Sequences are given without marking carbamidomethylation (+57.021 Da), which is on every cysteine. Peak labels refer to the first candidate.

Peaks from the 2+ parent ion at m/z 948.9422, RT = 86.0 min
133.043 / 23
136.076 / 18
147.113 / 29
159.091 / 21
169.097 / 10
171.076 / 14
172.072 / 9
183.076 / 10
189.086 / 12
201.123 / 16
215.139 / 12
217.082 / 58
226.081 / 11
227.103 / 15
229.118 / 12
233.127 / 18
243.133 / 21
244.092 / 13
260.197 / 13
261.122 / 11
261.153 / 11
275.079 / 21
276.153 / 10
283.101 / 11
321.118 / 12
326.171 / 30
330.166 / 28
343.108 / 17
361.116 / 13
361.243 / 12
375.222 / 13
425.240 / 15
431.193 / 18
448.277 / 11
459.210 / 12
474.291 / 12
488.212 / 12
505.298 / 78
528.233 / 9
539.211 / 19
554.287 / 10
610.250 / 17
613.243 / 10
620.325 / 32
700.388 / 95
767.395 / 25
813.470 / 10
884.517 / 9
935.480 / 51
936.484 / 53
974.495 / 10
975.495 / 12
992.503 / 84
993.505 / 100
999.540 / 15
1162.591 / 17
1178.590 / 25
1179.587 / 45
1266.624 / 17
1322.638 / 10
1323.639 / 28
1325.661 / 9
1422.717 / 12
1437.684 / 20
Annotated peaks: {"y1 +K": 147.113, "y2 +E": 276.153, "y3 +V": 375.222, "y4 +V": 474.291, "y6 +PE": 700.388, "y7 +I": 813.470, "y8 +A": 884.517, "y9 +D": 999.540, "y10 +Y": 1162.591, "y11 +Y": 1325.661, "y12 +P": 1422.717, "b3 +EAC": 361.116, "b2-H2O": 183.076, "b3-H2O": 343.108, "internal-PEV": 326.171, "internal-PEVV": 425.240, "internal-PYYD": 539.211, "internal-PYYDA": 610.250, "immonium C(cam)": 133.043, "immonium Y": 136.076}
Candidate: EACNPYYDAIPEVVEK
How sure: high, 99%
Mods: only the fixed ones; Calculated monoisotopic mass: 1895.8611 Da; Matched intensity: 28%

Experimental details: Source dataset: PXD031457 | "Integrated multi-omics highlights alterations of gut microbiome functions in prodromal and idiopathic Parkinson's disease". Recorded for this sample: organism: human gut metagenome; material: feces. The digest was prepared with trypsin. The mass spectrometer used for acquisition was Q Exactive HF.